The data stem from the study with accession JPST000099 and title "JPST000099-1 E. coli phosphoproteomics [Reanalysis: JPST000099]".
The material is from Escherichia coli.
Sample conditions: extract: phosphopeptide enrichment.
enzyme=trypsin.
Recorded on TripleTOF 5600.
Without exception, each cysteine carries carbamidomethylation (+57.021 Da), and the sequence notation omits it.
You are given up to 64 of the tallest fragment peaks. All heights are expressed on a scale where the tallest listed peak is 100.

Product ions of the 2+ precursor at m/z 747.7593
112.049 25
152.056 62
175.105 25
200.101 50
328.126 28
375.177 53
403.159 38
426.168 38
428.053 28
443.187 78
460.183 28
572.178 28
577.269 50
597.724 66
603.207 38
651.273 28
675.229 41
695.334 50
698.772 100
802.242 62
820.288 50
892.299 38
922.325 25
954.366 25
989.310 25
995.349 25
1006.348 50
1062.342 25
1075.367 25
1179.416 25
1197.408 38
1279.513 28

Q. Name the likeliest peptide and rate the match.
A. AQNECGCGES(+79.97)FGV, probability 0.99

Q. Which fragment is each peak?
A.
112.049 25 ?
152.056 62 ?
175.105 25 y(2)
200.101 50 b(2)
328.126 28 ?
375.177 53 ?
403.159 38 ?
426.168 38 b(4)-NH3
428.053 28 ?
443.187 78 b(4)
460.183 28 ?
572.178 28 ?
577.269 50 y(6)-H3PO4
597.724 66 ?
603.207 38 b(5)
651.273 28 ?
675.229 41 y(6)
695.334 50 ?
698.772 100 parent-H3PO4(2+)
802.242 62 b(7)-H2O
820.288 50 ?
892.299 38 y(8)
922.325 25 ?
954.366 25 ?
989.310 25 b(9)-NH3
995.349 25 ?
1006.348 50 b(9)
1062.342 25 ?
1075.367 25 b(10)-H3PO4
1179.416 25 ?
1197.408 38 y(11)-H3PO4
1279.513 28 ?

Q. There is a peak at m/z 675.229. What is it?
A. That peak, m/z 675.229, is y(6): the last 6 residues (GESFGV), charge 1+.